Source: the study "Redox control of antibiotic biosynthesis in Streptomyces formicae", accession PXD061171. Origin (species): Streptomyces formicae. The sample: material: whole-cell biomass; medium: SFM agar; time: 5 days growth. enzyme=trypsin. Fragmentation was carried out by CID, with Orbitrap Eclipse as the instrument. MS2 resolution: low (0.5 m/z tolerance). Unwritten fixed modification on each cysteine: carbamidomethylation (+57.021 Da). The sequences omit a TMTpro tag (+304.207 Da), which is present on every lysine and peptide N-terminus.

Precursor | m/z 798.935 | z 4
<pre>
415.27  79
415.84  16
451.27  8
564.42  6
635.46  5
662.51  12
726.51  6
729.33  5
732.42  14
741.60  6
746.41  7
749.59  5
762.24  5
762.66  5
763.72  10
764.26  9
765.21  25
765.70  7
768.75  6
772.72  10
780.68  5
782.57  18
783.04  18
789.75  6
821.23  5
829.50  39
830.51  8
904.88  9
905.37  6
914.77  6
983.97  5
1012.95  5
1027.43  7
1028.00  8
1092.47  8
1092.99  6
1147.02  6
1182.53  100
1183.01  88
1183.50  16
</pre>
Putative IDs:
  ELSFTVGERPSDWGTSPAAAPPALK [90%]
Calculated mass: 3191.7112 Da
Share of listed intensity explained: 47%
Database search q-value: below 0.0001
Protein: Alpha-1,2-mannosidase (KY5_7375, A0A291QLQ2)
Location: 756-780
Order taken from the database: E1-R9, P10-W13, G14-T15, P17-A20
Assignments:
b20++	1182.53
y5++	415.27
y5+	829.50
y4+	732.42
b9++	662.51
b13++	904.88
y5+ M+1	830.51
y1+	451.27
b16++	1028.00
y2+	564.42
y3+	635.46
b15++	983.97